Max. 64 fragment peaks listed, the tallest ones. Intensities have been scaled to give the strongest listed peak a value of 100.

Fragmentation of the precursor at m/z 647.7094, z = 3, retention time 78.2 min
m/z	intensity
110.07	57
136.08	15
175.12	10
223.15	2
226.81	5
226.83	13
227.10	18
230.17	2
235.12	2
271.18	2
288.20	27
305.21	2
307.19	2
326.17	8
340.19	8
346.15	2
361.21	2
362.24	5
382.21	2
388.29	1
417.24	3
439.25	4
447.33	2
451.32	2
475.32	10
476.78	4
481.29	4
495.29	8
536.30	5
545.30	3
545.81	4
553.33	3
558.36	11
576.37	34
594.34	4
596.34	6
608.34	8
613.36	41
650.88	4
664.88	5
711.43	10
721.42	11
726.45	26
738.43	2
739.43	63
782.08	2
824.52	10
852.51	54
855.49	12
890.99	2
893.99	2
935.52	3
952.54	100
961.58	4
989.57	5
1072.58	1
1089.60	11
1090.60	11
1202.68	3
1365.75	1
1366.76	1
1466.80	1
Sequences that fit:
* (tmtpro)-GLTYLHPEIPVEIR, high
Mods: a TMTpro tag on the N-terminus
Precursor error: +0.4 ppm
Backbone bonds with an ion: 12 of 13
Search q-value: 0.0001
Peak identities: 110.07 (imm(H)), 136.08 (imm(Y)), 175.12 (y1), 227.10 (PE internal), 235.12 (HP internal), 271.18 (y2-NH3), 288.20 (y2), 305.21 (whole tag), 307.19 (y5++), 326.17 (PVE internal), 340.19 (PEI internal), 362.24 (b1), 417.24 (y3), 439.25 (EIPV internal), 447.33 (a2), 475.32 (b2), 476.78 (y8++), 495.29 (b6++), 536.30 (y9-H2O++), 545.30 (y9++), 545.81 (y9++ iso1), 558.36 (b3-H2O), 576.37 (b3), 596.34 (y5-NH3), 608.34 (b8++), 613.36 (y5), 664.88 (b9++), 711.43 (a4), 721.42 (b4-H2O), 726.45 (y6), 739.43 (b4), 824.52 (a5), 852.51 (b5), 855.49 (y7), 935.52 (y8-NH3), 952.54 (y8), 961.58 (a6), 989.57 (b6), 1072.58 (y9-NH3), 1089.60 (y9), 1090.60 (y9 iso1), 1202.68 (y10), 1365.75 (y11), 1366.76 (y11 iso1), 1466.80 (y12)

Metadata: Protease for the digest: trypsin. Spectra from Orbitrap Fusion Lumos.